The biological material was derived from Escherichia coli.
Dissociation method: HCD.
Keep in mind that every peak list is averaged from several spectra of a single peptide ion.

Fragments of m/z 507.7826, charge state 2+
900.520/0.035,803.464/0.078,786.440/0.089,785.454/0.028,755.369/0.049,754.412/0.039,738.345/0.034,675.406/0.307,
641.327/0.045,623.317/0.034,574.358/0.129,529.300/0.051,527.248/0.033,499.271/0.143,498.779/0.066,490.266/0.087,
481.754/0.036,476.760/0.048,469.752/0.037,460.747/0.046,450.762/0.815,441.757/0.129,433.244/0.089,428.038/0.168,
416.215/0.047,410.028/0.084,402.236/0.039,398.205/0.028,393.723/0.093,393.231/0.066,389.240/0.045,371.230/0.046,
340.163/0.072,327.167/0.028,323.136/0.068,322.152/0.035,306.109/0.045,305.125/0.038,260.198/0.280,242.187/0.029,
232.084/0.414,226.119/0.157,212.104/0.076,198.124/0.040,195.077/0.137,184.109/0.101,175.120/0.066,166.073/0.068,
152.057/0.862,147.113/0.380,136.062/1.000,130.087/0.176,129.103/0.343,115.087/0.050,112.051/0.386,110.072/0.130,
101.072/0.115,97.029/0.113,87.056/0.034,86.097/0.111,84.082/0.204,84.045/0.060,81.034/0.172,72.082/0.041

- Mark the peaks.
  84.045 → E-18 immonium
84.082 → K-17 immonium
86.097 → L/I immonium
87.056 → a1
101.072 → Q immonium
129.103 → y1-18
130.087 → y1-17
147.113 → y1
184.109 → a2
195.077 → b2-17
198.124 → internal PQ-28
212.104 → b2
226.119 → internal PQ
242.187 → y2-18
260.198 → y2
322.152 → b3-18
323.136 → b3-17
327.167 → internal PQT
340.163 → b3
371.230 → y3-18
389.240 → y3
393.231 → y7-18^2+
393.723 → y7-17^2+
402.236 → y7^2+
416.215 → internal TGKE
441.757 → y8-18^2+
450.762 → y8^2+
498.779 → prec-18^2+
499.271 → prec-17^2+
574.358 → y5
641.327 → internal PQTGKE
675.406 → y6
738.345 → b7-17
755.369 → b7
785.454 → y7-18
786.440 → y7-17
803.464 → y7
900.520 → y8

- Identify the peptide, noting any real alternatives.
  NPQTGKEIK, almost certain, 99%

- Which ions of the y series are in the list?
  y1, y2, y3, y5, y6, y7 and y8.

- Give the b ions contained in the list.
  b2, b3 and b7.